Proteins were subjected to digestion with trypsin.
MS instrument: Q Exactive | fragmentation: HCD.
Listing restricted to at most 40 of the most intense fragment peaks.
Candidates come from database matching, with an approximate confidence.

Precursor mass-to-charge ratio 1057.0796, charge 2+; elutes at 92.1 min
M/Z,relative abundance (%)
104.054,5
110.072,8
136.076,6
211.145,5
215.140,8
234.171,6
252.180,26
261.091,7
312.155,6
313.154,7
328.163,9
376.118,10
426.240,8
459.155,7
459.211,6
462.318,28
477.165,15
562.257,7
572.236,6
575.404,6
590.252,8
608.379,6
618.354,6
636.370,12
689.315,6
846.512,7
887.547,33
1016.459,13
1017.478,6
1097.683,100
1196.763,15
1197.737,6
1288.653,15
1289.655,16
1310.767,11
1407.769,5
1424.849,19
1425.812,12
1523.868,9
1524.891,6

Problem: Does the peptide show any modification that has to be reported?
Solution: Yes; a heavy SILAC label on K19.

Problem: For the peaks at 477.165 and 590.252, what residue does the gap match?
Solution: That is a gap of 113.087, so it matches leucine or isoleucine (L/I) (residue mass 113.084).

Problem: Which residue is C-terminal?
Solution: K = lysine.

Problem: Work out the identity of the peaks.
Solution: 252.180 (y2), 462.318 (y4), 575.404 (y5), 887.547 (y8), 1097.683 (y10), 1196.763 (y11), 1424.849 (y13), 261.091 (b2), 376.118 (b3), 477.165 (b4), 590.252 (b5), 689.315 (b6), 1016.459 (b9), 234.171 (y2-H2O), 459.155 (b4-H2O), 572.236 (b5-H2O), 562.257 (a5), 211.145 (PL internal), 215.140 (TL internal), 313.154 (PNT internal), 328.163 (VNN internal), 459.211 (EDTL internal), 636.370 (PLPNTL internal), 104.054 (M immonium)

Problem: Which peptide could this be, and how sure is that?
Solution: MEDTLVNNVPLPNTLPLPK[Label:13C(6)15N(2)] [very high, 99%]

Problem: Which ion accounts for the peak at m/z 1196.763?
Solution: m/z 1196.763, ion y11, the last 11 residues (VPLPNTLPLPK), charge 1+.